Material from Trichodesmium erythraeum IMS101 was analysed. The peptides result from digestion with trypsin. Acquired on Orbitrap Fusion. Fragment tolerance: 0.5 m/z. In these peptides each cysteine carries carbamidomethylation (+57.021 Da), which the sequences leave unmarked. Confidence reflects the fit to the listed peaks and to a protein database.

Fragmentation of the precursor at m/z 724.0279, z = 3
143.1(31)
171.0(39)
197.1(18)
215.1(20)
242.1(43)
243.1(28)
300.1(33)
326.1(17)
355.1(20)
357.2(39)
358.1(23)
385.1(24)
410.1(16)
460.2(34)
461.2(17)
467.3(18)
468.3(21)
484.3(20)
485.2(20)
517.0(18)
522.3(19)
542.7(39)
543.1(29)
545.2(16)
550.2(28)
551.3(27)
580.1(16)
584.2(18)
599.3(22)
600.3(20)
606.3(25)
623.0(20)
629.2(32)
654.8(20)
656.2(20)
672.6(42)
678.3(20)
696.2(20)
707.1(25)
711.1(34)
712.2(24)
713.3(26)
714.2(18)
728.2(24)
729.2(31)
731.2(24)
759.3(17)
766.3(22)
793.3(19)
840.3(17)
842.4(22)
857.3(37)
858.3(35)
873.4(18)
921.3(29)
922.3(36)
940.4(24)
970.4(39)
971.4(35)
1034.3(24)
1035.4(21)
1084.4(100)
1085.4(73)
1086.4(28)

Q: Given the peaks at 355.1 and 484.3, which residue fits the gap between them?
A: The residue mass of glutamate (E) is 129.0, which matches the gap of 129.2.

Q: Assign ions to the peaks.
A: y3 at 357.2, y4 at 485.2, y5^2+ at 300.1, y6 at 759.3, y7 at 873.4, y9 at 1084.4, y9^2+ at 542.7, b2 at 242.1, b3 at 355.1, b4 at 484.3, y4-NH3 at 468.3, y4-H2O or b4-NH3 at 467.3, y5 or y10^2+ at 599.3, y9 13C at 1085.4

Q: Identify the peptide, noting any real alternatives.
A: LQLELDCTIPNNCNQPIK - firm

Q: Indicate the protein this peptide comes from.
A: Protein-export membrane protein SecF (secF, Q10UU5), residues 52 to 69.

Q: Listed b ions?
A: b2, b3 and b4.

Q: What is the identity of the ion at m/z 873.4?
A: m/z 873.4 corresponds to y7, i.e. the last 7 residues (NCNQPIK), charge 1+.

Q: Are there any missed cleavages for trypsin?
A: There are none.